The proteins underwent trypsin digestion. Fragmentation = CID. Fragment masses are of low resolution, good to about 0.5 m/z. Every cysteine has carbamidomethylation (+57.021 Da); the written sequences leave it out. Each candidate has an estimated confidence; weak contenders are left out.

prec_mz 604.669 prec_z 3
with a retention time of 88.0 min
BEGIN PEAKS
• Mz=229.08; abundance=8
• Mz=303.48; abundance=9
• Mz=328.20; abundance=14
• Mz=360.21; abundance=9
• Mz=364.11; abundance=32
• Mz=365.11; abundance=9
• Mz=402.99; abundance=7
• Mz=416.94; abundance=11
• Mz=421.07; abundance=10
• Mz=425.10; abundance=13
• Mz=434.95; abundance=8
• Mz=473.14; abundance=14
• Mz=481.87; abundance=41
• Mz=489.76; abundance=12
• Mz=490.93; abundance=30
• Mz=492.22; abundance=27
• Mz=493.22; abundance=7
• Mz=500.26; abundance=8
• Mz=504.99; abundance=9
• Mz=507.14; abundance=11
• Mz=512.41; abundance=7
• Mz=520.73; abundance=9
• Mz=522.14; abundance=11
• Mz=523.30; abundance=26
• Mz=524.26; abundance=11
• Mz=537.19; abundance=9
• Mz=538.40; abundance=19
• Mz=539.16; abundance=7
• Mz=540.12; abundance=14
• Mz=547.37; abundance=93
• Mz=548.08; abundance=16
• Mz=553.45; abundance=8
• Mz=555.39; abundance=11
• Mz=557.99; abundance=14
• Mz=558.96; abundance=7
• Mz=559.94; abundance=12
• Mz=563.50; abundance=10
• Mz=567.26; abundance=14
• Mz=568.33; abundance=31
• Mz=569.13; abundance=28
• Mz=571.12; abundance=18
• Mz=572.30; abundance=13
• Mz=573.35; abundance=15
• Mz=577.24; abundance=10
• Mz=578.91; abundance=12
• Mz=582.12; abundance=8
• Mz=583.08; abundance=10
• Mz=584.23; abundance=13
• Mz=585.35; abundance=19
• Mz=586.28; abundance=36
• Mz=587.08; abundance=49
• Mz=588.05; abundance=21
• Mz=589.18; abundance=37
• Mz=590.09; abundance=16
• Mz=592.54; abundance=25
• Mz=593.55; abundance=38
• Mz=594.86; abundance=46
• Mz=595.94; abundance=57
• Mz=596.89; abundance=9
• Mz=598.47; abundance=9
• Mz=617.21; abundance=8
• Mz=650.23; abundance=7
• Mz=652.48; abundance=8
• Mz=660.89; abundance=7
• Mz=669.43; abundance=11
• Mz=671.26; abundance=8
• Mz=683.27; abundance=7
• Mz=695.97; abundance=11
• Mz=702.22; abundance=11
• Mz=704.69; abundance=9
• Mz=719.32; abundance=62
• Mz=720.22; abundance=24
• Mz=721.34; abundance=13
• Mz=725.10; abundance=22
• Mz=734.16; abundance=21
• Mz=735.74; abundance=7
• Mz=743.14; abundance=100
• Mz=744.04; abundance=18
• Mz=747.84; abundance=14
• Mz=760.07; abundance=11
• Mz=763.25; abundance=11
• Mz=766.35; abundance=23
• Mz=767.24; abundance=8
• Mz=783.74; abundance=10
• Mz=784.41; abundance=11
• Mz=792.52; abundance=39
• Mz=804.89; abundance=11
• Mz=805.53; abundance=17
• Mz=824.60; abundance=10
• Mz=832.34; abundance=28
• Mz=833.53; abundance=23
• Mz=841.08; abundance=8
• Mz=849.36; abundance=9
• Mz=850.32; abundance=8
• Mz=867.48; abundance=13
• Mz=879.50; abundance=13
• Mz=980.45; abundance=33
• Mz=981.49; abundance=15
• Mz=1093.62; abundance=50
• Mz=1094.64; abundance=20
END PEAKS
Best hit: LDVPIDLTLLLNQCGK
Estimated confidence: secure, 99%
Competing matches: -
Matched intensity: 46% | Cleavages seen: 9 of 15 | Precursor neutral mass: 1810.985 Da
Assignments: 229.08 -> b2, 328.20 -> b3, 364.11 -> y3, 365.11 -> y3 isotope, 473.14 -> y8^2+, 481.87 -> b9-18^2+, 490.93 -> b9^2+, 492.22 -> y4, 493.22 -> y4 isotope, 538.40 -> b10-18^2+ or b5, 547.37 -> b10^2+, 589.18 -> y5-17, 590.09 -> y5-17 isotope, 594.86 -> b11-18^2+, 660.89 -> b12^2+, 719.32 -> y6, 720.22 -> y6 isotope, 725.10 -> b13^2+, 743.14 -> y13^2+, 766.35 -> b7, 767.24 -> b7 isotope, 792.52 -> y14^2+, 804.89 -> b14^2+, 832.34 -> y7, 841.08 -> y15-18^2+, 867.48 -> b8, 980.45 -> b9, 981.49 -> b9 isotope, 1093.62 -> b10, 1094.64 -> b10 isotope